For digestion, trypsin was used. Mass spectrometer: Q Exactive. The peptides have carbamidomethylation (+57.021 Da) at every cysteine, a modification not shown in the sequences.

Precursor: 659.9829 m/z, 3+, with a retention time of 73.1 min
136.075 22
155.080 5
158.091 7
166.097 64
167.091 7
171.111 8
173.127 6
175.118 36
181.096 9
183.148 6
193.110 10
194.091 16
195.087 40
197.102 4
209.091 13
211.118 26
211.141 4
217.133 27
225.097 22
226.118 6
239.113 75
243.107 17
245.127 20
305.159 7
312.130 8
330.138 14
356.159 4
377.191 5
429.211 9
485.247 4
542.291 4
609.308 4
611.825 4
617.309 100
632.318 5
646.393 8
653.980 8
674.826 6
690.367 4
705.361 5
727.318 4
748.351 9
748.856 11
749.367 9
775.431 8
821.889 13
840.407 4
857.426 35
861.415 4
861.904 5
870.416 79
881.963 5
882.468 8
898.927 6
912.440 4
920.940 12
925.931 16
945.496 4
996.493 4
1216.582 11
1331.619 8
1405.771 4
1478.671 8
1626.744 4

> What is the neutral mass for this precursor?
1976.927 Da, obtained as 3 × (m/z − 1.00728).

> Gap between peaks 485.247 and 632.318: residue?
The step is 147.071; phenylalanine (F) has residue mass 147.068 and matches it.

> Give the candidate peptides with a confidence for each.
HTPFFN[+0.9840]GYRPQFYFR
Match probability: 0.99

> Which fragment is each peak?
Imm-Y = 136.08 | y1-NH3+ = 158.09 | y1+ = 175.12 | a2+ = 211.12 | int(PF-CO) = 217.13 | int(PQ) = 226.12 | b2+ = 239.11 | int(PF) = 245.13 | y2-NH3+ = 305.16 | int(GYR) = 377.19 | y3+ = 485.25 | y9++ = 617.31 | y4+ = 632.32 | precursor-H2O+++ = 653.98 | y10++ = 674.83 | b6-H2O+ = 727.32 | y11++ = 748.35 | y11++ isotope = 748.86 | y12++ = 821.89 | y6-NH3+ = 840.41 | y6+ = 857.43 | y13-NH3++ = 861.90 | y13++ = 870.42 | y14++ = 920.94 | y7-NH3+ = 996.49 | y9-NH3+ = 1216.58 | y10-NH3+ = 1331.62 | y11-NH3+ = 1478.67

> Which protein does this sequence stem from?
Elongation factor Tu (tufB, A0A0K2G9S8), residues 327 to 341.